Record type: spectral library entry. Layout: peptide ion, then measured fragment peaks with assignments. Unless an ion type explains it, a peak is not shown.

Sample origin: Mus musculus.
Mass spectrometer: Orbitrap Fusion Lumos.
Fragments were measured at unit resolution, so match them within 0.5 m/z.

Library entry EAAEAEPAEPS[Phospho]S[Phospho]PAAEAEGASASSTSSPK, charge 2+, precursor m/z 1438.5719
m/z=201.13, I=100 [b(2)];
m/z=383.17, I=59 [b(4)-H2O];
m/z=272.08, I=52 [b(3)];
m/z=244.16, I=47 [y(2) or a(3)];
m/z=979.51, I=44 [y(11)];
m/z=472.23, I=34 [b(5)];
m/z=401.13, I=33 [b(4)];
m/z=606.19, I=30 [y(6)];
m/z=227.14, I=28 [y(2)-NH3];
m/z=1179.61, I=23 [y(13)];
m/z=693.39, I=23 [y(7)];
m/z=519.34, I=20 [y(5)];
m/z=851.41, I=20 [y(9)];
m/z=880.38, I=19 [b(9)-H2O];
m/z=980.41, I=17 [y(11) 13C];
m/z=331.17, I=14 [y(3)];
m/z=1162.52, I=13 [y(13)-NH3 or b(11)];
m/z=147.05, I=13 [y(1)]
Probability: 85%